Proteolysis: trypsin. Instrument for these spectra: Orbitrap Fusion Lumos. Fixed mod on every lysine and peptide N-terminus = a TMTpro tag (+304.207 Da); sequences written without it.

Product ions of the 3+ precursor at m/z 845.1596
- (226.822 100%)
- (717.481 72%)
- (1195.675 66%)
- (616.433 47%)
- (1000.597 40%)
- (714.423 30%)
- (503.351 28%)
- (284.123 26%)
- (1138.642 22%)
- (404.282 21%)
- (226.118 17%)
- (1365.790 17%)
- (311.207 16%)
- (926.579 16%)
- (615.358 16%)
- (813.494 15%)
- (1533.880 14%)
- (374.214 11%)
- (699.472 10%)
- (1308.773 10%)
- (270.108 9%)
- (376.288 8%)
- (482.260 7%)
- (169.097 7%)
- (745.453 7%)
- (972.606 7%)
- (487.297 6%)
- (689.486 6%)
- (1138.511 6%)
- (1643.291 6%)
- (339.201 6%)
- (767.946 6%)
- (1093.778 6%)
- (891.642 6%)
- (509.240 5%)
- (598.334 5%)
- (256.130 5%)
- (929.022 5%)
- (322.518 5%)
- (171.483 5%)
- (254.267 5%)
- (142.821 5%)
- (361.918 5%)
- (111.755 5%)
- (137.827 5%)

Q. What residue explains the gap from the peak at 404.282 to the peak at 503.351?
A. Delta = 99.069; match: valine (V) (residue mass 99.068).

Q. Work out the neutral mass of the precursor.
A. 2532.457 Da, i.e. (m/z − 1.00728) × 3.

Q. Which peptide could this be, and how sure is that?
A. VVITPGEPAGIGPDLVVQLAQR, 99%

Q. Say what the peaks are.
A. 169.097: internal-PA, 226.118: internal-PAG, 256.130: internal-TPG, 270.108: internal-GPD, 284.123: internal-PGE, 339.201: internal-PAGI, 374.214: y3, 376.288: a1, 404.282: b1, 487.297: y4, 503.351: b2, 598.334: y11(2+), 615.358: y5, 616.433: b3, 689.486: a4, 699.472: b4-18, 714.423: y6, 717.481: b4, 813.494: y7, 926.579: y8, 972.606: a7, 1000.597: b7, 1138.642: y10, 1195.675: y11, 1308.773: y12, 1365.790: y13, 1533.880: y15

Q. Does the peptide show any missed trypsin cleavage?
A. None were missed.

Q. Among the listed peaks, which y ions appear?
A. y3, y4, y5, y6, y7, y8, y10, y11, y12, y13 and y15.

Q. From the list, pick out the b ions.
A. b1, b2, b3, b4 and b7.